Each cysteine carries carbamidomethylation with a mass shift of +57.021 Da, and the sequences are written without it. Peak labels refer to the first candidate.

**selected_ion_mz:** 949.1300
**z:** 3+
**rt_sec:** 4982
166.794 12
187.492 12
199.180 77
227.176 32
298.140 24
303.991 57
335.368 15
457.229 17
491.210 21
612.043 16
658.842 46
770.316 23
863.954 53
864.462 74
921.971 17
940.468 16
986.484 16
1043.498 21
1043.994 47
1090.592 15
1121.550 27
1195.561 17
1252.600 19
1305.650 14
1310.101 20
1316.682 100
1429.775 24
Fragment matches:
| m/z | ion |
|---|---|
| 1090.59 | y(10) |
| 1316.68 | y(12) |
| 658.84 | y(12)^2 |
| 1429.78 | y(13) |
| 863.95 | y(16)^2 |
| 1043.50 | y(19)^2 |
| 1121.55 | y(21)^2 |
| 1252.60 | y(23)^2 |
| 1310.10 | y(24)^2 |
| 227.18 | b(2) |
| 457.23 | b(4) |
| 199.18 | a(2) |
| 298.14 | int PAE |
| 864.46 | y(16)^2 M+1 |
| 1043.99 | y(19)^2 M+1 |
ID: LIDDFGVDEDPAELPEGTSLTVDNKR (90%)
Modified residues: none
Formula: C122H193N31O47
Calculated monoisotopic mass: 2844.3665 Da
Share of listed intensity explained: 72%
Cleavages seen: 9 of 25
From protein: Purine-rich element-binding protein Ab (purab, A0A0R4I9N0)
Position in protein: 178-203
Organism: Danio rerio
Precursor neutral mass: 2844.368 Da

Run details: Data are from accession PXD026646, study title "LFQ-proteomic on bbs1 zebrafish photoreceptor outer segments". Material from Danio rerio was analysed. Sample conditions: material: photoreceptor outer segments (retina); genotype: bbs1 knockout; time: adult, 5 months; extract: sucrose gradient enriched outer segments. The protein sample was treated with trypsin for digestion. Instrument and fragmentation method: Q Exactive HF, HCD.